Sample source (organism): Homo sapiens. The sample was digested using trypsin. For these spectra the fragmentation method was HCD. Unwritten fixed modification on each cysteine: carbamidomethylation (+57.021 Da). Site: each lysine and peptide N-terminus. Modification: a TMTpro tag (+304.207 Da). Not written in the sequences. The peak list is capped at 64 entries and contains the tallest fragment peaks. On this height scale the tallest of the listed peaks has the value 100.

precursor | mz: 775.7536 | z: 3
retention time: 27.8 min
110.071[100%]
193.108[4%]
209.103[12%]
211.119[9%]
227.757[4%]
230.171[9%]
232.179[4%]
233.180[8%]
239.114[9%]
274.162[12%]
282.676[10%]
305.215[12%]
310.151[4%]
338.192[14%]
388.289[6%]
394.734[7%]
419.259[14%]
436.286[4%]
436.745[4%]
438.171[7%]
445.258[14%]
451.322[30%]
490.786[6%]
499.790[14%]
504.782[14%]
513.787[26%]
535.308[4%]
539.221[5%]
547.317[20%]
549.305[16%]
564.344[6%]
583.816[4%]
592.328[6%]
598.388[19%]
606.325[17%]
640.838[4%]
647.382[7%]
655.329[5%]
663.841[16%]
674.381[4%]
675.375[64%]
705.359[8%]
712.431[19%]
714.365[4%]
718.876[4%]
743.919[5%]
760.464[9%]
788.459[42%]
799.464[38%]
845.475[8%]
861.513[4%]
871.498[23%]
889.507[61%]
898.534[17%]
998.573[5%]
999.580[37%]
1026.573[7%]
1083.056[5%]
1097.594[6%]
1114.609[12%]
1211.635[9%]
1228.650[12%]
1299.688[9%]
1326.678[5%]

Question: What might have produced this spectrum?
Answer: NQQITHANN[+0.9840]TVSNFK
ID confidence: high, 99%

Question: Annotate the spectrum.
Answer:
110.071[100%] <immonium H>
193.108[4%] <unassigned>
209.103[12%] <int HA>
211.119[9%] <int TH-CO>
227.757[4%] <unassigned>
230.171[9%] <unassigned>
232.179[4%] <unassigned>
233.180[8%] <unassigned>
239.114[9%] <int TH>
274.162[12%] <unassigned>
282.676[10%] <unassigned>
305.215[12%] <tag ion>
310.151[4%] <int THA>
338.192[14%] <unassigned>
388.289[6%] <unassigned>
394.734[7%] <unassigned>
419.259[14%] <b(1)>
436.286[4%] <unassigned>
436.745[4%] <unassigned>
438.171[7%] <int HANN[+0.9840]>
445.258[14%] <unassigned>
451.322[30%] <y(1)>
490.786[6%] <unassigned>
499.790[14%] <unassigned>
504.782[14%] <b(6)-H2O^2+>
513.787[26%] <b(6)^2+>
535.308[4%] <unassigned>
539.221[5%] <unassigned>
547.317[20%] <b(2)>
549.305[16%] <b(7)^2+>
564.344[6%] <unassigned>
583.816[4%] <unassigned>
592.328[6%] <unassigned>
598.388[19%] <y(2)>
606.325[17%] <b(8)^2+>
640.838[4%] <unassigned>
647.382[7%] <a(3)>
655.329[5%] <b(9)-NH3^2+>
663.841[16%] <b(9)^2+>
674.381[4%] <unassigned>
675.375[64%] <b(3)>
705.359[8%] <b(10)-H2O^2+>
712.431[19%] <y(3)>
714.365[4%] <b(10)^2+>
718.876[4%] <y(10)^2+>
743.919[5%] <unassigned>
760.464[9%] <a(4)>
788.459[42%] <b(4)>
799.464[38%] <y(4)>
845.475[8%] <unassigned>
861.513[4%] <a(5)>
871.498[23%] <b(5)-H2O>
889.507[61%] <b(5)>
898.534[17%] <y(5)>
998.573[5%] <a(6)>
999.580[37%] <y(6)>
1026.573[7%] <b(6)>
1083.056[5%] <unassigned>
1097.594[6%] <b(7)>
1114.609[12%] <y(7)>
1211.635[9%] <unassigned>
1228.650[12%] <y(8)>
1299.688[9%] <y(9)>
1326.678[5%] <b(9)>

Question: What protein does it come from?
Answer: Heat shock protein 105 kDa (HSPH1, Q92598), residues 54 to 68.

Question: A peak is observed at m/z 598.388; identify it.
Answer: What appears at m/z 598.388 is y(2), namely the last 2 residues (FK), charge 1+.

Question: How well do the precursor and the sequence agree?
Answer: m/z (calc) = 775.7529; error = +0.8 ppm.